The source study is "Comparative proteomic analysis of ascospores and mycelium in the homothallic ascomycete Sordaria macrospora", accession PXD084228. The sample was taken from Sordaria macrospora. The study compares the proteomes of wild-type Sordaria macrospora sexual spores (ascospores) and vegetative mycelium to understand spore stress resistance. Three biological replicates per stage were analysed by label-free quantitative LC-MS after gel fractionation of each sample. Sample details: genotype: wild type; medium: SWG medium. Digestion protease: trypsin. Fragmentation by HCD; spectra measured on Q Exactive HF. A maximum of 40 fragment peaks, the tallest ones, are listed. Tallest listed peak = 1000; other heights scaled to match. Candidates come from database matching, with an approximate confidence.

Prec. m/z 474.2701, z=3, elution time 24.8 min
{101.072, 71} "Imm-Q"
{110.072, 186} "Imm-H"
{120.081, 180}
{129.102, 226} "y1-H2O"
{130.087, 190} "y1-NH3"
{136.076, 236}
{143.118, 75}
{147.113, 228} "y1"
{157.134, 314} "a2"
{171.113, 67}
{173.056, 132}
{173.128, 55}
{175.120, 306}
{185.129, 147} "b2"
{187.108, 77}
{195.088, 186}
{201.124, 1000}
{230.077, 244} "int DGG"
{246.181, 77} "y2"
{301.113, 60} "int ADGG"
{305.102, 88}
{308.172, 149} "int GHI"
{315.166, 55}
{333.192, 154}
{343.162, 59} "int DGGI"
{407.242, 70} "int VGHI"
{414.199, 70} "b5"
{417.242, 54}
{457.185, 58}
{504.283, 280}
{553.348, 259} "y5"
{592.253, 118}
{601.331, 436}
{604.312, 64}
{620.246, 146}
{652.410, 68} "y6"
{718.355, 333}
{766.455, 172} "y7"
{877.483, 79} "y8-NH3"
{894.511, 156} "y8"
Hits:
1. IADGGIQNVGHIVK (very strong, 99%)
Mods: none | Share of listed intensity explained: 41% | Protein: Inosine-5'-monophosphate dehydrogenase (SMACR_02848, A0A8S8ZTT4) | Residues: 371-384 | Precursor neutral mass: 1419.788 Da | Specificity: one end was not made by the enzyme | Residues whose order the peaks leave open: I1-A2, D3-G5, G10-I12